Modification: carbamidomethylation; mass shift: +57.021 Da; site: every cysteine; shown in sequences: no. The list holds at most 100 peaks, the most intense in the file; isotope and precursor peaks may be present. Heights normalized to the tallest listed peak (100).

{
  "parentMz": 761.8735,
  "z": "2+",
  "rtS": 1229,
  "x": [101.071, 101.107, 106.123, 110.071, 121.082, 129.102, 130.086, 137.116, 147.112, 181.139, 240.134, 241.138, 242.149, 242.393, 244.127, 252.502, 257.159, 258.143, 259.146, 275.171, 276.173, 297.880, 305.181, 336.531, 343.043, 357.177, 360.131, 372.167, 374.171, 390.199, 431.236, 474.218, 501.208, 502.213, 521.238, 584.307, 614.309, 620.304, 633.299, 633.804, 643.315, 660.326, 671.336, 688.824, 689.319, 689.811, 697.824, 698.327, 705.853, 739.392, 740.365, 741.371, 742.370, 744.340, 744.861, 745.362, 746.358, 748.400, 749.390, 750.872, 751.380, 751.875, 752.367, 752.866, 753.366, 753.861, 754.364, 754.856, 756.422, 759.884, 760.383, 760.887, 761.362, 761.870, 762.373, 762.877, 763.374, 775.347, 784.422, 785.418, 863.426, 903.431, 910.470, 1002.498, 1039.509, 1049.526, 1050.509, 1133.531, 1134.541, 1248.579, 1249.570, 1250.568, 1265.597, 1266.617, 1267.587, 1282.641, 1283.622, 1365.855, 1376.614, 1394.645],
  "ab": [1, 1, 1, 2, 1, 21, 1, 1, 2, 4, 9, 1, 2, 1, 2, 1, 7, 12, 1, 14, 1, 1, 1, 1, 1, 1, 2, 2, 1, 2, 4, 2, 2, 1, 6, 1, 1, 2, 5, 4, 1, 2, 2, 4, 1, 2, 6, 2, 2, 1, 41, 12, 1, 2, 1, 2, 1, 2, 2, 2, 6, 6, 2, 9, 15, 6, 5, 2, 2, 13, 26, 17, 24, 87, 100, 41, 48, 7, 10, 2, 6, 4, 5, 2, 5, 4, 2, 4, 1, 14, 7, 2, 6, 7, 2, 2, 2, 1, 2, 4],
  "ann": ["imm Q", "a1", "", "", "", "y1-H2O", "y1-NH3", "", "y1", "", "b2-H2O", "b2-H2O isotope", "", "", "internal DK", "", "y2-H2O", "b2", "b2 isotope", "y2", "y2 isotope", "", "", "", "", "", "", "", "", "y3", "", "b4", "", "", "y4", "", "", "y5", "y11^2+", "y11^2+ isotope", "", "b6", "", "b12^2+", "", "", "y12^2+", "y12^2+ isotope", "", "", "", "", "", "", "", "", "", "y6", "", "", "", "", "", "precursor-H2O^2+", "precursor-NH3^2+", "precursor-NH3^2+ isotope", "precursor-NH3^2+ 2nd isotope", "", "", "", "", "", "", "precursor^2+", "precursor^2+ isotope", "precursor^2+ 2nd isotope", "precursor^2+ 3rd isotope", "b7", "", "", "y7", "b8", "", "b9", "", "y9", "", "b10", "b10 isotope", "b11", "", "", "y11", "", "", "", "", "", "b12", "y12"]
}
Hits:
1) KESESVDKVMDQK, probability 99%
Chemical formula: C62H107N17O25S
Calculated mass: 1521.7345 Da
Matched intensity: 65%
Cleavages seen: 10 of 12
Protein match: Heterogeneous nuclear ribonucleoprotein D0 (HNRNPD, Q14103)
Residues: 146-158
Precursor neutral mass: 1521.732 Da
Residues the ladder does not order: S3-E4, S5-V6

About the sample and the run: The specimen is from Homo sapiens. Sample details: extract: whole proteome; method: triplex SILAC (light/medium/heavy), basic reversed-phase fractionation, Q Exactive; silac mix: light lenalidomide 1 uM, medium lenalidomide 10 uM, heavy DMSO; fraction: 07. The method of fragmentation was HCD.